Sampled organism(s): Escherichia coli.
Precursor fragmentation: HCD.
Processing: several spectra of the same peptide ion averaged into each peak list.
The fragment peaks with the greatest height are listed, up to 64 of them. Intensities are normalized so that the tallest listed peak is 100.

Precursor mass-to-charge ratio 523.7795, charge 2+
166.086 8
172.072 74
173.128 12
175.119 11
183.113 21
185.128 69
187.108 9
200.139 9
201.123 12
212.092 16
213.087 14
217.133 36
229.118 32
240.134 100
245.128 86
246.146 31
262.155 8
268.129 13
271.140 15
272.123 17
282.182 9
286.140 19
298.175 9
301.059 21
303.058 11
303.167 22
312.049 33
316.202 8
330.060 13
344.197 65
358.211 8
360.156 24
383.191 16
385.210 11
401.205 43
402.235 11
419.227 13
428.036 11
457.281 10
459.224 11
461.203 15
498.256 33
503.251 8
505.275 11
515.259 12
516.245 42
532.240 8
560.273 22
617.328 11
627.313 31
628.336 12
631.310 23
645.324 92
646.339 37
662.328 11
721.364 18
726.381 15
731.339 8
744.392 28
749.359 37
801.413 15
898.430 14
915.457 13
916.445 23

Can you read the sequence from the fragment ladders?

For the precursor at m/z 523.7795 in charge state 2+, the neutral mass is 1045.544 Da.

y series, read from the C-terminus, beginning at water plus a proton (19.018):
y2 246.146: +227.128 = possibly A + R, or L/I + N, or Q + V (order not shown)
y3 303.167: +57.021 = G
y4 402.235: +99.068 = V
Spacing between the final y ion and MH+: 644.32 = a gap that this step does not resolve

For the b series, read from the N-terminus and start from a proton (1.007):
b2 185.128: +184.121 = possibly A + L/I (order not shown)
b4 401.205: +216.077 = possibly C + L/I, or D + T, or E + S (order not shown)
b5 498.256: +97.051 = P
b6 645.324: +147.068 = F
b7 744.392: +99.068 = V
b8 801.413: +57.021 = G
b9 915.457: +114.044 = N
The whole peptide (MH+ - H2O) lies 113.08 above the last b ion, matching L/I

Reading, N- to C-terminus: <184.121><216.077>PFVGNL (unresolved stretches are given as masses). Read L as L or I.

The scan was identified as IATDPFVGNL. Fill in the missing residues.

IA weighs 184.121, for the gap of 184.121.
TD weighs 216.075, for the gap of 216.077.
Peptide mass: 1045.544 Da (calculated).

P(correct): 99%
Identified fragments:
mz,ion
185.128,b2
229.118,y2-NH3
246.146,y2
271.140,int(VGN)
286.140,y3-NH3
303.167,y3
344.197,int(PFV)
360.156,int(DPF)
383.191,b4-H2O
385.210,y4-NH3
401.205,b4
402.235,y4
459.224,int(DPFV)
461.203,int(TDPF)
498.256,b5
515.259,int(PFVGN)
617.328,a6
627.313,b6-H2O
645.324,b6
726.381,b7-H2O
744.392,b7
801.413,b8
898.430,b9-NH3
915.457,b9
916.445,y9-NH3